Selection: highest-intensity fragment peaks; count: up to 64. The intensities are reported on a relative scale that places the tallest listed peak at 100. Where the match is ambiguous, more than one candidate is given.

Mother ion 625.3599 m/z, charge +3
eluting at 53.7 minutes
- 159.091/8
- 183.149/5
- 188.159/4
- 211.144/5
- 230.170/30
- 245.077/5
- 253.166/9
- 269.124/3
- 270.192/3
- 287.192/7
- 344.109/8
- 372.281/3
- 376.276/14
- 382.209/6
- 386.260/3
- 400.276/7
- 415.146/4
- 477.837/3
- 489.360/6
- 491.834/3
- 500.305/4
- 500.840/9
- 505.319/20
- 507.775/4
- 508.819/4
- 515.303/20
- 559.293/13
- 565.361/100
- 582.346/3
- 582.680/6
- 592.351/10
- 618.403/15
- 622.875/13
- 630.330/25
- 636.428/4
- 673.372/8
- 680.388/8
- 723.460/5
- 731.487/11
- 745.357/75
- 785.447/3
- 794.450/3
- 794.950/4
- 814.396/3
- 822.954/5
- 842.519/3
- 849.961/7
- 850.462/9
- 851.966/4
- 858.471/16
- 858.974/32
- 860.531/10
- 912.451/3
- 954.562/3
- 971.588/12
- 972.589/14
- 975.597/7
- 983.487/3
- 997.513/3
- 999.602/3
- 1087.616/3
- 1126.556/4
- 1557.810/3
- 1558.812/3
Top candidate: (tmt)-GLDDDLRELLK(tmt)E (0.99)
Mods: a TMT 6/10/11-plex tag on the N-terminus and a TMT 6/10/11-plex tag on K11
Chemical formula: C76[13C]8H142N18[15N]2O27
Share of listed intensity explained: 60%
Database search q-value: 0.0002
From protein: Serine/threonine-protein phosphatase CPPED1 (Cpped1, Q66H71)
Location: 301-312
Stretches of unproven order: K11-E12
Matched peaks: 230.17 is tag ion; 253.17 is y2++; 270.19 is internal LR; 287.19 is b1+; 372.28 is a2+; 400.28 is b2+; 500.31 is y6-NH3++; 505.32 is y2+; 507.78 is b7++; 508.82 is y6++; 515.30 is b3+; 565.36 is y7++; 618.40 is y3+; 622.88 is y8++; 630.33 is b4+; 680.39 is y9++; 731.49 is y4+; 745.36 is b5+; 794.45 is y11++; 794.95 is y11++ isotope; 842.52 is y5-H2O+; 860.53 is y5+; 997.51 is b7-NH3+; 999.60 is y6-NH3+; 1126.56 is b8-NH3+

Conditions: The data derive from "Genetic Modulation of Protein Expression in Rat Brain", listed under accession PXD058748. The sample was sourced from Rattus norvegicus. The sample: material: whole brain. Protein digestion was performed with trypsin. Run on Orbitrap Fusion, fragmented with HCD.